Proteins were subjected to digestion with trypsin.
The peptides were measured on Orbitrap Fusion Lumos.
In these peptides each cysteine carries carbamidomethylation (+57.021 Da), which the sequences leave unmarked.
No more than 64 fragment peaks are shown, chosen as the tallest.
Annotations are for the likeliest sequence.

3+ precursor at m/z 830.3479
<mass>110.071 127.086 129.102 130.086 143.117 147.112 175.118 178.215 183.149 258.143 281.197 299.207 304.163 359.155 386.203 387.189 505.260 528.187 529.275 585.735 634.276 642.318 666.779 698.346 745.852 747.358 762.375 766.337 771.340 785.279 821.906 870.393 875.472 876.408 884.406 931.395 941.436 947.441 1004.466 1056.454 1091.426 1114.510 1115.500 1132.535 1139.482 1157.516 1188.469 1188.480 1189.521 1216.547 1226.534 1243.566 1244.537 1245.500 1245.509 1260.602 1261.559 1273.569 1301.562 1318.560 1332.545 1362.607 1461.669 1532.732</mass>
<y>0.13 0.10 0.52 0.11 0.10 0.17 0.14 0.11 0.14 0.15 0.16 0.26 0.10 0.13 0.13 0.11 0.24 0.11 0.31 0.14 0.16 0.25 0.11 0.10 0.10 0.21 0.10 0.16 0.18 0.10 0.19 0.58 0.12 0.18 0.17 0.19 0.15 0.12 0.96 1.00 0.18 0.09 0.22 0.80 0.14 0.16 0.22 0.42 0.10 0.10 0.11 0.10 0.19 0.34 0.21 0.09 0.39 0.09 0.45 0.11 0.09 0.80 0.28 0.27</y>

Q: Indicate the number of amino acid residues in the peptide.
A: It contains 22 residues.

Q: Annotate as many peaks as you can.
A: 110.071 is immonium H, 129.102 is y1-H2O, 130.086 is y1-NH3, 147.112 is y1, 258.143 is a3, 359.155 is TQE internal, 386.203 is y3-H2O, 387.189 is y3-NH3, 505.260 is y4, 528.187 is CEHT internal, 529.275 is b5, 585.735 is y9-H2O^2, 642.318 is y5, 666.779 is y11^2, 870.393 is b8, 931.395 is y7, 941.436 is b9, 1056.454 is b10, 1091.426 is y8, 1139.482 is b11-H2O, 1157.516 is b11, 1188.480 is y9, 1216.547 is a12, 1226.534 is b12-H2O, 1244.537 is b12, 1245.500 is y10, 1273.569 is a13, 1301.562 is b13, 1332.545 is y11

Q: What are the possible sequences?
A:
1) GDLSRPEDADTSGPCCEHTQEK (confidence 0.99)

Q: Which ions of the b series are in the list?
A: b5, b8, b9, b10, b11, b12 and b13.

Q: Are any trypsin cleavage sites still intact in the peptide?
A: Count: 0.

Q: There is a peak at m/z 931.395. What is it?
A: That peak, m/z 931.395, is y7: the last 7 residues (CEHTQEK), charge 1+.